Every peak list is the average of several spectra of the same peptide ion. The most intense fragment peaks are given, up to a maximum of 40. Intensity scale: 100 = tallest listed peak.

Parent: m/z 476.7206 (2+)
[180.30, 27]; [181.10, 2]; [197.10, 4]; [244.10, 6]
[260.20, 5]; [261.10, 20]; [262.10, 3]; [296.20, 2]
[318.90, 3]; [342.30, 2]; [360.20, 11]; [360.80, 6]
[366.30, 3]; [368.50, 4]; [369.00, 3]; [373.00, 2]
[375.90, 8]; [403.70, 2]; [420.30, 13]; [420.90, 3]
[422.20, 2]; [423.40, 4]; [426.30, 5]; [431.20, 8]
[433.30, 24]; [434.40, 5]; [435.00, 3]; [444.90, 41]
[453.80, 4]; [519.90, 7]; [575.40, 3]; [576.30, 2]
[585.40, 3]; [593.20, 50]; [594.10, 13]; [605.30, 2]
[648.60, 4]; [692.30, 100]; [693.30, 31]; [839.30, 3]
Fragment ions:
375.90: y4
433.30: y5
593.20: y6
692.30: y7
839.30: y8
420.30: y8^2
261.10: b2
360.20: b3
342.30: b3-H2O
434.40: y5 13C
594.10: y6 13C
693.30: y7 13C
Sequence: LM(+15.99)VC(+57.02)GGGSR (99%)
Chemical formula: C36H65N13O13S2
Monoisotopic mass: 951.4266 Da
Matched intensity: 63%
Source protein: Anhydro-N-acetylmuramic acid kinase (anmK, P77570)
Order taken from the database: G6-R9

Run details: The sample was obtained from Escherichia coli. The fragments were produced by CID. Fragments were measured at unit resolution, so match them within 0.5 m/z.